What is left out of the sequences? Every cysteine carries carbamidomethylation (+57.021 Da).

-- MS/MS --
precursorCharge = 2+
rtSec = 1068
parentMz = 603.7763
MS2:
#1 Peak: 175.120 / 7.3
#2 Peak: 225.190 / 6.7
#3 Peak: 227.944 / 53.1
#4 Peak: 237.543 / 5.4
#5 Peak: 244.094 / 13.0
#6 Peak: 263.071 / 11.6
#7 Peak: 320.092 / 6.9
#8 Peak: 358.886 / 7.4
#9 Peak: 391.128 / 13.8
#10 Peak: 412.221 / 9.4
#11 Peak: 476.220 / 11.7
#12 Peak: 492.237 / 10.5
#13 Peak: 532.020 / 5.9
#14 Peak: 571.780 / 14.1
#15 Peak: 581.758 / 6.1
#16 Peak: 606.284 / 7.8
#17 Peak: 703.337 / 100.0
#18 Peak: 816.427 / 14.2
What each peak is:
175.120: y1+
492.237: y4+
606.284: y5+
703.337: y6+
816.427: y7+
244.094: b3+
391.128: b4+
571.780: prec-CH4SO++
263.071: internal DM(+15.99)
320.092: internal GDM(+15.99)
412.221: internal LPNS
Peptide call: AGDM(+15.99)LPNSTER (0.99)
Modified residues: oxidation on M4; Chemical formula: C47H79N15O20S; Calculated mass: 1205.5347 Da; Precursor mass error: +2.8 ppm; Bond coverage: 6 of 10; Order not shown by the fragments: A1-D3, S8-E10

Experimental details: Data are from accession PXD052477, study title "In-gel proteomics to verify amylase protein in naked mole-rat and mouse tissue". The study covers Mus musculus and Heterocephalus glaber. Experimental condition: extract: in-gel tryptic digest. Proteolysis: trypsin. Recorded with HCD fragmentation (instrument: Orbitrap Exploris 480).